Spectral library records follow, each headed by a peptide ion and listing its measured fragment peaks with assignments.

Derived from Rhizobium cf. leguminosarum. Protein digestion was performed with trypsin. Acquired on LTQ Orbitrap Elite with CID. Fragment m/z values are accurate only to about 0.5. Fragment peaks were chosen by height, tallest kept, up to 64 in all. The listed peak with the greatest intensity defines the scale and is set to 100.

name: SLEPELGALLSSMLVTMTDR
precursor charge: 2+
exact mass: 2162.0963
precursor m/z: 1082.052
No. | MZ | Intensity | ion
1 | 480.34 | 21 | 
2 | 521.96 | 41 | y4
3 | 551.13 | 25 | 
4 | 581.12 | 22 | 
5 | 623.11 | 67 | y5
6 | 644.30 | 24 | 
7 | 713.10 | 20 | 
8 | 721.69 | 20 | 
9 | 772.75 | 38 | 
10 | 773.58 | 23 | 
11 | 777.76 | 19 | 
12 | 797.18 | 22 | b8
13 | 835.28 | 25 | y7
14 | 838.58 | 20 | 
15 | 853.27 | 22 | 
16 | 854.80 | 23 | 
17 | 856.27 | 19 | 
18 | 896.92 | 22 | 
19 | 910.30 | 31 | b9
20 | 917.40 | 96 | y17^2+
21 | 917.84 | 49 | 
22 | 966.44 | 21 | y8
23 | 967.27 | 19 | 
24 | 975.27 | 22 | 
25 | 976.94 | 41 | 
26 | 998.77 | 23 | 
27 | 1018.62 | 33 | 
28 | 1023.29 | 47 | b10
29 | 1024.59 | 20 | 
30 | 1030.60 | 18 | 
31 | 1031.97 | 23 | 
32 | 1038.17 | 35 | 
33 | 1039.78 | 28 | 
34 | 1046.79 | 27 | 
35 | 1054.17 | 28 | 
36 | 1059.82 | 23 | 
37 | 1063.59 | 42 | 
38 | 1064.28 | 60 | 
39 | 1065.47 | 20 | 
40 | 1104.32 | 24 | 
41 | 1140.31 | 100 | y10
42 | 1147.95 | 18 | 
43 | 1237.38 | 25 | 
44 | 1253.48 | 63 | y11
45 | 1277.55 | 18 | 
46 | 1295.10 | 33 | 
47 | 1302.49 | 25 | 
48 | 1357.63 | 25 | 
49 | 1359.29 | 18 | 
50 | 1364.12 | 21 | 
51 | 1366.78 | 50 | y12
52 | 1379.94 | 21 | 
53 | 1390.78 | 22 | 
54 | 1430.16 | 27 | 
55 | 1436.81 | 20 | 
56 | 1441.71 | 21 | b14
57 | 1464.65 | 24 | 
58 | 1486.96 | 24 | 
59 | 1494.73 | 51 | y14
60 | 1495.72 | 20 | y14 iso1
61 | 1523.47 | 19 | 
62 | 1540.73 | 33 | b15
63 | 1728.96 | 20 | 
64 | 1754.68 | 18 | b17-18
Confidence: 0.99

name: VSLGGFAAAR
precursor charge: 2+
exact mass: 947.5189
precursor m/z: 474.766
No. | MZ | Intensity | ion
1 | 156.92 | 5 | y1-18
2 | 158.87 | 5 | 
3 | 174.92 | 9 | y1
4 | 186.97 | 15 | b2
5 | 200.92 | 5 | 
6 | 245.98 | 9 | y2
7 | 282.08 | 33 | b3-18
8 | 305.00 | 4 | 
9 | 313.17 | 4 | 
10 | 317.09 | 14 | y3
11 | 339.19 | 5 | b4-18
12 | 341.15 | 8 | 
13 | 345.03 | 8 | 
14 | 346.03 | 4 | 
15 | 357.09 | 15 | b4
16 | 360.17 | 4 | 
17 | 361.07 | 4 | 
18 | 373.67 | 4 | 
19 | 374.11 | 6 | 
20 | 381.60 | 78 | y8^2+
21 | 383.08 | 5 | 
22 | 388.17 | 27 | y4
23 | 413.09 | 8 | 
24 | 414.17 | 6 | b5
25 | 425.18 | 11 | y9^2+
26 | 439.66 | 5 | 
27 | 444.19 | 7 | 
28 | 456.22 | 14 | 
29 | 456.69 | 8 | 
30 | 457.25 | 12 | 
31 | 458.09 | 5 | 
32 | 462.25 | 7 | 
33 | 465.21 | 20 | 
34 | 465.73 | 47 | prec-18^2+
35 | 466.15 | 21 | 
36 | 468.28 | 4 | 
37 | 504.17 | 5 | 
38 | 522.17 | 6 | 
39 | 535.19 | 19 | y5
40 | 541.25 | 5 | 
41 | 543.22 | 7 | b6-18
42 | 561.28 | 8 | b6
43 | 569.26 | 5 | 
44 | 592.27 | 43 | y6
45 | 593.26 | 11 | y6 iso1
46 | 607.27 | 10 | 
47 | 608.23 | 6 | 
48 | 611.20 | 4 | 
49 | 632.33 | 6 | b7
50 | 649.33 | 100 | y7
51 | 650.29 | 21 | y7 iso1
52 | 654.34 | 6 | 
53 | 674.34 | 4 | 
54 | 703.34 | 5 | b8
55 | 718.38 | 5 | 
56 | 719.36 | 10 | 
57 | 721.35 | 4 | 
58 | 747.42 | 4 | 
59 | 762.38 | 75 | y8
60 | 763.38 | 26 | y8 iso1
61 | 765.35 | 25 | 
62 | 774.45 | 4 | b9
63 | 849.45 | 13 | y9
64 | 850.38 | 4 | y9 iso1
Confidence: 0.99